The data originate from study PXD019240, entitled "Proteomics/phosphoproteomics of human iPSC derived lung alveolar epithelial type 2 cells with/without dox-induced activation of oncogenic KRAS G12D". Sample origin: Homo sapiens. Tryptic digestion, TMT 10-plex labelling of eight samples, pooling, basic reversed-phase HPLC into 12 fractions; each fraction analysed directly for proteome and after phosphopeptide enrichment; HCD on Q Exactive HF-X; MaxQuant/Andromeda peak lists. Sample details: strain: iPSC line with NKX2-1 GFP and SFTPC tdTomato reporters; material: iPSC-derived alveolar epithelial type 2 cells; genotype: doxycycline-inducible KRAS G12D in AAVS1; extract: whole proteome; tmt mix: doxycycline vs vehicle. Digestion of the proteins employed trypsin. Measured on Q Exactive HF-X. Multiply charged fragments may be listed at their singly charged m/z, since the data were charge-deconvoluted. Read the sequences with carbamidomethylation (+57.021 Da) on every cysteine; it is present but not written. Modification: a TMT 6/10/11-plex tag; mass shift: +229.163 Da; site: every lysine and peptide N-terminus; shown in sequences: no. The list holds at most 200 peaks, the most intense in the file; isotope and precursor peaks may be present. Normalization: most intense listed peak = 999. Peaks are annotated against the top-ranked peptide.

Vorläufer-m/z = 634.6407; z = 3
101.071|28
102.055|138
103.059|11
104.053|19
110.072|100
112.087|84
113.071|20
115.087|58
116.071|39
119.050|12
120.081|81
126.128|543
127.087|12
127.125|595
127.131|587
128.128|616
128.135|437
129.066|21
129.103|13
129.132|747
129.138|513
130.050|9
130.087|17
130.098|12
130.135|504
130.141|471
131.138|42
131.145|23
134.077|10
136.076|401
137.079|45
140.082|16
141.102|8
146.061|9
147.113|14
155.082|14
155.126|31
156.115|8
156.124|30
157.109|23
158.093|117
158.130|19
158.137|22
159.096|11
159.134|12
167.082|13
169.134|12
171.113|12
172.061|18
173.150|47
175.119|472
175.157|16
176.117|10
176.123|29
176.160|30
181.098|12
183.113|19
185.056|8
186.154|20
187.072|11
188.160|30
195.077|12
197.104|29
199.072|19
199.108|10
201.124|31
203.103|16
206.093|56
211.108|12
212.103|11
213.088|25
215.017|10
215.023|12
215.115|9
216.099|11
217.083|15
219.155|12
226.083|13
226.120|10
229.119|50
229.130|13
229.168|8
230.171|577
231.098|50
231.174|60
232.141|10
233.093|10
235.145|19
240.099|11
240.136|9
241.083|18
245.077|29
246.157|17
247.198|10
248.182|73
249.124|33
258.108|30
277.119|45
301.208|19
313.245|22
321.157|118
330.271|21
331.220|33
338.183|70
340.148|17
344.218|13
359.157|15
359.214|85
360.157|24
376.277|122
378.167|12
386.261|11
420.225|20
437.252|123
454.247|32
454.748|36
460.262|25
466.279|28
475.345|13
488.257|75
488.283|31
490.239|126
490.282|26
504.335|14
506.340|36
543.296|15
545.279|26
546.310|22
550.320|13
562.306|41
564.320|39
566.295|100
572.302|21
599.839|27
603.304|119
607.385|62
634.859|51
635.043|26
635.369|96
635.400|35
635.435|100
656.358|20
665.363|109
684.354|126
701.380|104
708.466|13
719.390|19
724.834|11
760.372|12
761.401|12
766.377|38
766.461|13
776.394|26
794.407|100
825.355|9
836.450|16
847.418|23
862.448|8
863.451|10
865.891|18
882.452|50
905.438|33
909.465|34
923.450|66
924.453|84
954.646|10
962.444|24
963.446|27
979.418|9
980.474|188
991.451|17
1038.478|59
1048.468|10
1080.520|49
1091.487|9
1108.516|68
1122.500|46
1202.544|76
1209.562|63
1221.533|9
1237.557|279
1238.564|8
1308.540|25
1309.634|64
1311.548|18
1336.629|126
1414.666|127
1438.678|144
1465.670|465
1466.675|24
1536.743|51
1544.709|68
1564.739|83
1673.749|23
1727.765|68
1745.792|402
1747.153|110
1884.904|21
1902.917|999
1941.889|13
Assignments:
102.055  Imm-E
103.059  Imm-E 13C
112.087  Imm-R-NH3
126.128  reporter
127.125  reporter
127.131  reporter
128.128  reporter
128.135  reporter
129.132  reporter
129.138  reporter
130.135  reporter
130.141  reporter
131.138  reporter
131.145  reporter
136.076  Imm-Y
137.079  Imm-Y 13C
157.109  y1-H2O
158.093  y1-NH3
159.096  y1-NH3 13C
175.119  y1
176.123  y1 13C
187.072  int EG
201.124  int EV-CO
211.108  int EV-H2O
217.083  int DE-CO
229.119  int EV
230.171  tag ion
231.174  tag ion 13C
245.077  int DE
321.157  y2-NH3
331.220  a1
338.183  y2
359.214  b1
420.225  y3-NH3
437.252  y3
460.262  a2
488.257  b2
490.239  b6²⁺
545.279  b3
566.295  y4
665.363  y5
684.354  b4-NH3
701.380  b4
776.394  y6-H2O
794.407  y6
847.418  b5-NH3
905.438  y7-H2O
923.450  y7
962.444  b6-NH3
963.446  b6-NH3 13C
1038.478  y8
1080.520  a7
1091.487  b7-NH3
1108.516  b7
1209.562  a8
1237.557  b8
1238.564  b8 13C
1336.629  b9
1414.666  y11
1465.670  b10
1466.675  b10 13C
1536.743  a11
1564.739  b11
Call: EEGRYDEEVEVYR (0.99)
Modifications: only the fixed ones | Molecular formula: C79[13C]4H125N20[15N]O30 | Calculated mass: 1900.9006 Da | Precursor mass error: -0.2 ppm | Backbone bonds with an ion: 12 of 12 | Source protein: Transmembrane protein 201 (TMEM201, Q5SNT2) | Position in protein: 142-154 | Species: Homo sapiens | Order not shown by the fragments: none